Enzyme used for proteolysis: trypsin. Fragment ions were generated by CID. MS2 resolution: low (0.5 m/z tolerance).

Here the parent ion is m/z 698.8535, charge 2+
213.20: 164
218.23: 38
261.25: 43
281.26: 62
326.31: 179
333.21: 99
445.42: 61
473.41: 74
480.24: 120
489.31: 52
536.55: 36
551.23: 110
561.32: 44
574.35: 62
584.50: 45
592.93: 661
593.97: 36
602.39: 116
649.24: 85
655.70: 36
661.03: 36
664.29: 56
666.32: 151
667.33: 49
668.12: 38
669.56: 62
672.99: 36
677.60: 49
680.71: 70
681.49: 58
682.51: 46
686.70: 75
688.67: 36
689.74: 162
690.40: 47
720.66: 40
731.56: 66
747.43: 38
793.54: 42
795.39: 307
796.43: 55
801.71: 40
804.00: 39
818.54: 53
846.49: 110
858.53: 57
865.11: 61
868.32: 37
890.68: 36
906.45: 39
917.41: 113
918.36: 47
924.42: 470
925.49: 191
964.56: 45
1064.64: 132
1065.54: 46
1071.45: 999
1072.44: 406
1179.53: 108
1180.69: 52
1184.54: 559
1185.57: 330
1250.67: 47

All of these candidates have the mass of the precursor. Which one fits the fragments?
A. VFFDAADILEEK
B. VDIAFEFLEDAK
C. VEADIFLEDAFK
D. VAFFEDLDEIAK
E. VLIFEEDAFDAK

Candidate E, VLIFEEDAFDAK. The b and y ions that match come to 2 for A, 6 for B, 5 for C, 6 for D and 22 for E.

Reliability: 99%
Assignments:
218.23 → y2
333.21 → y3
480.24 → y4
551.23 → y5
666.32 → y6
795.39 → y7
924.42 → y8
1071.45 → y9
1184.54 → y10
592.93 → y10(2+)
213.20 → b2
326.31 → b3
473.41 → b4
602.39 → b5
731.56 → b6
846.49 → b7
917.41 → b8
1064.64 → b9
1179.53 → b10
1250.67 → b11
906.45 → y8-H2O
445.42 → a4
574.35 → a5
818.54 → a7
649.24 → y6-NH3 or y11(2+)
689.74 → parent-H2O(2+)
667.33 → y6 iso1
796.43 → y7 iso1
918.36 → b8 iso1
925.49 → y8 iso1
1065.54 → b9 iso1
1072.44 → y9 iso1
1180.69 → b10 iso1
1185.57 → y10 iso1